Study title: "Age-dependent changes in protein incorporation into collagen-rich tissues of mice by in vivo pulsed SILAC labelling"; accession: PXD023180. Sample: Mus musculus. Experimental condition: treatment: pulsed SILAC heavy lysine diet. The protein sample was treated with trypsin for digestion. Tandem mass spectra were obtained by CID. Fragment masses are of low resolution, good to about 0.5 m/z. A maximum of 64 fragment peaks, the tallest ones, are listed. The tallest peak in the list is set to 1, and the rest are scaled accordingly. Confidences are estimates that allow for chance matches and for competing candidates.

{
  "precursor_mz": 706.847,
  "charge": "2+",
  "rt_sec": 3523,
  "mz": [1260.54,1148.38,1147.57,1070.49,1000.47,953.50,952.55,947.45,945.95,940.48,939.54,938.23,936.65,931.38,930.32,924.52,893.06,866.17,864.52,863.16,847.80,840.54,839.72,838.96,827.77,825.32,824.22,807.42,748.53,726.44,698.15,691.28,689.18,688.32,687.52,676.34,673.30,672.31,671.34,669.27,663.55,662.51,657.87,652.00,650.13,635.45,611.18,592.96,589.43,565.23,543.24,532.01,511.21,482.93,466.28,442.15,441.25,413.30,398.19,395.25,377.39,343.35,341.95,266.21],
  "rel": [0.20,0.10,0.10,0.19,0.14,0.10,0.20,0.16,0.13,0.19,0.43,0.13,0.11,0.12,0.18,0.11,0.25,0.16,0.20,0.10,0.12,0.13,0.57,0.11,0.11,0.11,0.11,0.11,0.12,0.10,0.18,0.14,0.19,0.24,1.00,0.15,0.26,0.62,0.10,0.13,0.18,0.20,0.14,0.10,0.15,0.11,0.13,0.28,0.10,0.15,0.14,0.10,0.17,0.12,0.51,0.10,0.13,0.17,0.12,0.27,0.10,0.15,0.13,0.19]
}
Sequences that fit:
1. DLNMDC(+57.02)VVAEIK(+6.02) 99%
Matched intensity: 27%
Neutral mass: 1411.679 Da
Stretches of unproven order: D1-L2, D5-V7
Peak identities: y2 (266.21), y3 (395.25), y4 (466.28), y5 (565.23), y8 (939.54), y9 (1070.49), y10++ (592.96), b8 (947.45), b10 (1147.57), b11 (1260.54), y7-NH3 (807.42), b8-NH3 (930.32), b9-H2O (1000.47), b8-NH3 iso1 (931.38), y8 iso1 (940.48)